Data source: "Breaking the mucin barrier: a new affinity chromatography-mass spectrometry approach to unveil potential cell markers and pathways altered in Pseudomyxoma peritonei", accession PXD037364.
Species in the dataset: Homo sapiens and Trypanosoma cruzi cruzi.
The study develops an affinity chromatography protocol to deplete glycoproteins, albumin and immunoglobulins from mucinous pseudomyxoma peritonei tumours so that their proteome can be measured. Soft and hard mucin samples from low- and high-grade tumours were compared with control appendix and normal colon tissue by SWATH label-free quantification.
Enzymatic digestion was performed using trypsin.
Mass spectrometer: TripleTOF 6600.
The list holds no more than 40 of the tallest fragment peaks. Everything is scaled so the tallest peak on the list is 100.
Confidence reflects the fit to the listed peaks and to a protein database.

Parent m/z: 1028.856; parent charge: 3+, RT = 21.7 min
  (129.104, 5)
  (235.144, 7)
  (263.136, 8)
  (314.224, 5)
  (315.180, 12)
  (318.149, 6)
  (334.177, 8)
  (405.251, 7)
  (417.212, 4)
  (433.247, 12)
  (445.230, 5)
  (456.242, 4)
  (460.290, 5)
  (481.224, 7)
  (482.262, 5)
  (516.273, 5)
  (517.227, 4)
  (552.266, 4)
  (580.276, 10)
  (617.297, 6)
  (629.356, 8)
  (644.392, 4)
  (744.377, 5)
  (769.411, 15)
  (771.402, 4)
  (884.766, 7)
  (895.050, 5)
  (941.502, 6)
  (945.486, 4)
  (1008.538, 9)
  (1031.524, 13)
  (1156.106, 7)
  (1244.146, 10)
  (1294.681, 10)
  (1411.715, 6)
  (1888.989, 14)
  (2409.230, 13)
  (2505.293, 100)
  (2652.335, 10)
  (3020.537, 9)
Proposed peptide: YVAVM[Oxidation]PPHIGDQPLTGAYTVTLDGRGPSR - strong, 90%
Theoretical neutral mass: 3083.5499 Da; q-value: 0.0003; Protein match: Flavin reductase (NADPH) (BLVRB, P30043); Location: 146-174; Species: Homo sapiens
Peak assignments:
  (129.104, 5) = ?
  (235.144, 7) = a(2)
  (263.136, 8) = b(2)
  (314.224, 5) = ?
  (315.180, 12) = y(6)++
  (318.149, 6) = int(AVM[Oxidation])
  (334.177, 8) = b(3)
  (405.251, 7) = a(4)
  (417.212, 4) = ?
  (433.247, 12) = b(4)
  (445.230, 5) = ?
  (456.242, 4) = ?
  (460.290, 5) = ?
  (481.224, 7) = ?
  (482.262, 5) = ?
  (516.273, 5) = ?
  (517.227, 4) = ?
  (552.266, 4) = ?
  (580.276, 10) = b(5)
  (617.297, 6) = ?
  (629.356, 8) = y(6)
  (644.392, 4) = ?
  (744.377, 5) = y(7)
  (769.411, 15) = ?
  (771.402, 4) = ?
  (884.766, 7) = ?
  (895.050, 5) = ?
  (941.502, 6) = ?
  (945.486, 4) = ?
  (1008.538, 9) = ?
  (1031.524, 13) = ?
  (1156.106, 7) = y(22)++
  (1244.146, 10) = y(24)-H2O++
  (1294.681, 10) = ?
  (1411.715, 6) = y(27)++
  (1888.989, 14) = y(18)
  (2409.230, 13) = ?
  (2505.293, 100) = y(24)
  (2652.335, 10) = y(25)
  (3020.537, 9) = ?